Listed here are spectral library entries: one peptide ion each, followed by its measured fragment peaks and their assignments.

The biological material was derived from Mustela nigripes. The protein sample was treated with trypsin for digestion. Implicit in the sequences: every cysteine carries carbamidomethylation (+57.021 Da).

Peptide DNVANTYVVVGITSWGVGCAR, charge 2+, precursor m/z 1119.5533
171.112 <21> 173.128 <25> 175.118 <33>(y1)
183.112 <27> 186.122 <40> 197.128 <20>
200.138 <34> 201.122 <31> 214.118 <34>(internal-GVG)
216.097 <22> 228.134 <60> 230.076 <68>(b2)
262.150 <43> 301.112 <18> 329.143 <28>(b3)
341.216 <40> 343.157 <19> 347.226 <20>
389.177 <19> 400.180 <20>(b4) 454.300 <18>
463.203 <25>(y4) 484.202 <21> 512.199 <23>
529.217 <42> 555.237 <21> 597.280 <32>
614.309 <20> 619.292 <21>(y6) 642.306 <20>
805.386 <29> 806.402 <22> 851.028 <17>
855.416 <18> 860.385 <23> 863.479 <45>
881.460 <22> 892.418 <19> 961.540 <20>
962.545 <68> 993.451 <61>(y9) 1075.608 <28>
1106.540 <18>(y10) 1163.556 <100>(y11) 1230.721 <18>
1231.175 <17> 1262.625 <54>(y12) 1263.622 <72>(y12 M+1)
1291.695 <18> 1361.683 <62>(y13) 1362.692 <82>(y13 M+1)
1390.717 <18> 1404.765 <18> 1460.758 <51>(y14)
1461.752 <71>(y14 M+1) 1462.719 <37> 1518.782 <21>
1519.730 <19> 1520.756 <18> 1535.768 <21>
1623.825 <29>(y15) 1624.827 <38>(y15 M+1) 1725.857 <19>
1839.922 <19>
Assignment confidence: 99%

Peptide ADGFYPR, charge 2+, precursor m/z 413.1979
173.129 <32> 175.119 <100>(y1) 175.144 <23>
177.103 <27> 185.129 <15> 187.072 <39>(b2)
192.102 <17> 199.181 <17> 214.251 <16>
224.158 <16> 235.108 <25> 237.124 <82>
251.106 <13> 251.149 <17> 255.145 <52>(y2-NH3)
265.119 <16> 272.171 <38>(y2) 283.140 <29>(y4-NH3²⁺)
338.189 <13> 361.186 <21> 366.177 <23>
435.234 <31>(y3) 446.277 <18> 447.272 <18>
479.260 <17> 527.374 <15> 533.235 <27>
554.815 <15> 559.355 <31> 560.357 <75>
564.246 <22> 639.324 <88>(y5) 662.275 <16>
693.403 <13> 711.369 <23> 754.351 <35>(y6)
Assignment confidence: 95%

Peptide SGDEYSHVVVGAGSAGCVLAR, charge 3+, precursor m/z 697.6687
173.129 <46> 175.119 <37>(y1) 175.144 <37>
181.061 <21> 201.124 <19> 216.099 <73>(internal-AGS)
246.156 <17>(y2) 254.148 <17> 258.161 <16>
266.125 <26> 303.203 <69> 353.221 <15>
359.241 <15>(y3) 374.240 <27> 402.178 <22>
402.247 <24> 408.256 <32> 429.186 <14>
489.792 <35> 633.819 <64> 646.365 <21>
647.372 <32> 659.385 <26> 661.840 <15>
662.838 <24> 669.335 <24> 675.359 <100>(y6)
679.852 <20> 704.860 <14> 741.898 <15>
745.893 <22> 746.153 <15> 746.397 <57>(y7)
748.381 <49> 755.334 <19> 758.442 <14>
787.680 <17> 797.906 <43> 815.509 <28>
819.435 <15> 819.676 <26> 819.929 <24>
821.419 <13> 833.428 <26>(y8) 843.937 <23>
847.431 <21> 872.438 <15>(y9-H2O) 875.349 <44>(b8)
890.453 <54>(y9) 910.382 <22> 940.477 <31>
974.427 <40>(b9) 978.580 <25> 996.493 <19>
1018.519 <35>(y11) 1019.508 <30> 1107.531 <21>
1129.560 <86> 1130.512 <14>(b11) 1131.496 <15>
1180.612 <13> 1193.570 <22> 1194.557 <34>
1266.623 <18>
Assignment confidence: 99%